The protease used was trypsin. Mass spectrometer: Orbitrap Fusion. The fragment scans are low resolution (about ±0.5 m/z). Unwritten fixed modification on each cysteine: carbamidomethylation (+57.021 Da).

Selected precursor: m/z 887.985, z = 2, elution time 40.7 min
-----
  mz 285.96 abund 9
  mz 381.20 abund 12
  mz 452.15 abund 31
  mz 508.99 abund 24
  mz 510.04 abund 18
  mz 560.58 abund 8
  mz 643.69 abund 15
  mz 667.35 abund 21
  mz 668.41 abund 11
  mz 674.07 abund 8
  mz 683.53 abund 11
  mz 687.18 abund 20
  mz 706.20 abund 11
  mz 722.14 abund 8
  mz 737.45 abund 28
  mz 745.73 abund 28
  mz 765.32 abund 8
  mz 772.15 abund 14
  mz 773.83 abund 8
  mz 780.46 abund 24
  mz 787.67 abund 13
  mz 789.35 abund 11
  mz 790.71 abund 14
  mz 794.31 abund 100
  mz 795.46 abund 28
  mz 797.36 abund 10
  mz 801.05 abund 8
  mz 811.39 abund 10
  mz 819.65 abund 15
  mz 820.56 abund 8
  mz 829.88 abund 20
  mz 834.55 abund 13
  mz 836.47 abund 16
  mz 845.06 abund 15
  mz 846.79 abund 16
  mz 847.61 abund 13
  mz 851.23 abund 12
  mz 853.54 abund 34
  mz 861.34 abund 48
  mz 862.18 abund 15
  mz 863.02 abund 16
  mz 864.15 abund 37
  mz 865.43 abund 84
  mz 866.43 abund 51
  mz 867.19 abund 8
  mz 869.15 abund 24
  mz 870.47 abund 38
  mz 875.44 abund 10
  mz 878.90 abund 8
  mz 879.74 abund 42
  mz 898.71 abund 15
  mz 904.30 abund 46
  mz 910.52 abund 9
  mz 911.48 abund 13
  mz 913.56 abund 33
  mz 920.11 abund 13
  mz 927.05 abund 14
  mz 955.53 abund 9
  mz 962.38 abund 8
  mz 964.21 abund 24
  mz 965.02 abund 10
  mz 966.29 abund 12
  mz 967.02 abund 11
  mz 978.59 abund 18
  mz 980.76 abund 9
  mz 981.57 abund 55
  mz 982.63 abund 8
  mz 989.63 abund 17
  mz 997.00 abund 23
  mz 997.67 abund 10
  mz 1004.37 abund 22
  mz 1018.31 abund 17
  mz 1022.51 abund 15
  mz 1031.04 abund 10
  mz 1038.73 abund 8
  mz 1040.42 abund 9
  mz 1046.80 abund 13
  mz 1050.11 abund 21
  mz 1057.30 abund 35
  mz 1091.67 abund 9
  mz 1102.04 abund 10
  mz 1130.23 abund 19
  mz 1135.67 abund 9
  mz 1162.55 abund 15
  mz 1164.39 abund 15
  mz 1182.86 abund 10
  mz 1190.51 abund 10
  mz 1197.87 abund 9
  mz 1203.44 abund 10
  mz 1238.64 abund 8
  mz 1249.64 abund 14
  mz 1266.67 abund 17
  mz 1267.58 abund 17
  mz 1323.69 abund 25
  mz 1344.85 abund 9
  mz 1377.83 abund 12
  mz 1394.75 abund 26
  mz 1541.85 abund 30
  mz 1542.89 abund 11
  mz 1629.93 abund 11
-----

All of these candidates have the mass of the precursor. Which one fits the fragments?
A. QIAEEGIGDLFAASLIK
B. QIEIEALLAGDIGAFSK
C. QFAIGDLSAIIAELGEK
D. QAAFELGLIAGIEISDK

B
The counts of b and y ions that match are 3 for A, 17 for B, 2 for C and 0 for D.

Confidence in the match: almost certain, 99%
Peak identities:
381.20 → y3
452.15 → y4
667.35 → b6-NH3
668.41 → b6-NH3 13C
737.45 → y7
780.46 → b7-NH3
794.31 → y8
795.46 → y8 13C
797.36 → b7
865.43 → y9
866.43 → y9 13C
878.90 → precursor-H2O²⁺
910.52 → b8
978.59 → y10
981.57 → b9
982.63 → b9 13C
1038.73 → b10
1091.67 → y11
1135.67 → b11-H2O
1162.55 → y12
1249.64 → b12-NH3
1266.67 → b12
1267.58 → b12 13C
1323.69 → b13
1394.75 → b14
1541.85 → b15
1542.89 → b15 13C